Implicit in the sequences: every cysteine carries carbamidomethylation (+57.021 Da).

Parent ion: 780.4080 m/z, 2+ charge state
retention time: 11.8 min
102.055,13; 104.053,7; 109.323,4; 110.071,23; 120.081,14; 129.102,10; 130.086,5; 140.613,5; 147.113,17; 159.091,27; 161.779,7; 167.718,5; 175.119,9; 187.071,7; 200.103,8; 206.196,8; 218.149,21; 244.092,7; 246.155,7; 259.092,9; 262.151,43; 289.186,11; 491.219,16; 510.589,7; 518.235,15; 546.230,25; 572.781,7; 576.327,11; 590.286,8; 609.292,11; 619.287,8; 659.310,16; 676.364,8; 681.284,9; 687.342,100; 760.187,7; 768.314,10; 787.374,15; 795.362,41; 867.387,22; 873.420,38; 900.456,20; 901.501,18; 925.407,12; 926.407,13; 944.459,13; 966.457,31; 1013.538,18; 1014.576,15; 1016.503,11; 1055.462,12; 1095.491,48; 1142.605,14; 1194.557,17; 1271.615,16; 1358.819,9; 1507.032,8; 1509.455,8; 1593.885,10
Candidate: [-17.0265]-QPAEHLQLLEEAAK, probability 0.99
Formula: C69H110N18O23 | Calculated monoisotopic mass: 1558.7991 Da | Mass error: +1.5 ppm | Share of listed intensity explained: 30% | Bonds covered: 10 of 13
Assignments:
y1 147.113
y2 218.149
y3 289.186
y8 901.501
y9 1014.576
y10(2+) 576.327
y12(2+) 676.364
b5 546.230
b6 659.310
b7 787.374
b8 900.456
b9 1013.538
b11 1271.615
y1-H2O 129.102
y1-NH3 130.086
a5 518.235
imm. E 102.055
imm. H 110.071

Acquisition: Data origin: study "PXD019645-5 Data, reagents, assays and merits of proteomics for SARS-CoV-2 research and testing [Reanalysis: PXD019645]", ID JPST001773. Protease used: trypsin. The peptides were measured on Orbitrap Fusion Lumos.